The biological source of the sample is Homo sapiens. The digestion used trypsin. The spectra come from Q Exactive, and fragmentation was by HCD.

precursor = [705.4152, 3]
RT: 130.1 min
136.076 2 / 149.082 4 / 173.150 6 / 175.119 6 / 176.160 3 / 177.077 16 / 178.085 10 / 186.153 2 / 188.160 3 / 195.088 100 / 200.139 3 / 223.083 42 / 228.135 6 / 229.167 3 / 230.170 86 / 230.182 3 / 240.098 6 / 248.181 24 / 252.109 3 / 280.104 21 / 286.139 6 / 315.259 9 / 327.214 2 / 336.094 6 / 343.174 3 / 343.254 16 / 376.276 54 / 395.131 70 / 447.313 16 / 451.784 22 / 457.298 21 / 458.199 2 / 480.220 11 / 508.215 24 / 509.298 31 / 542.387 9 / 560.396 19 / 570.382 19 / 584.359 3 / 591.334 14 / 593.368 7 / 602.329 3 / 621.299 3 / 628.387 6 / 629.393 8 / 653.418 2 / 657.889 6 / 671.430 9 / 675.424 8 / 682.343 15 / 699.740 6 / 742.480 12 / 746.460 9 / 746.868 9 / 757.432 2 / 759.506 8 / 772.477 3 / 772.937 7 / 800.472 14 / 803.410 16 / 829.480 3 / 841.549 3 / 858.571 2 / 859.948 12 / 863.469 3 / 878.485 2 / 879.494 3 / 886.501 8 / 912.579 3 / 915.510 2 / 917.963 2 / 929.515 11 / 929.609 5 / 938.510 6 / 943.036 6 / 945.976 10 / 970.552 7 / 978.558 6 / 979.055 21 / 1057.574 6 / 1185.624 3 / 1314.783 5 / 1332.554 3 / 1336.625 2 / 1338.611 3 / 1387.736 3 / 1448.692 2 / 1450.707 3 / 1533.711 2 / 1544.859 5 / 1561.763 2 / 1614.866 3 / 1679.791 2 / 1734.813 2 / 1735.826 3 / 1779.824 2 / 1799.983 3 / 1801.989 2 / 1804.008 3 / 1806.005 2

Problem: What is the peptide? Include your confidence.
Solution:
- (+229.16)-LNITEEQQAVLNRK(+229.16) | 99%

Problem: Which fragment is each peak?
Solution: 376.276 (y1), 759.506 (y4), 858.571 (y5), 929.609 (y6), 593.368 (y8^2+), 657.889 (y9^2+), 1544.859 (y11), 772.937 (y11^2+), 829.480 (y12^2+), 886.501 (y13^2+), 591.334 (y13^3+), 343.254 (b1), 457.298 (b2), 570.382 (b3), 671.430 (b4), 800.472 (b5), 929.515 (b6), 1057.574 (b7), 1185.624 (b8), 629.393 (y3-17), 742.480 (y4-17), 841.549 (y5-17), 912.579 (y6-17), 653.418 (b4-18), 315.259 (a1), 542.387 (a3), 772.477 (a5), 699.740 (precursor-17^3+), 230.170 (tag ion)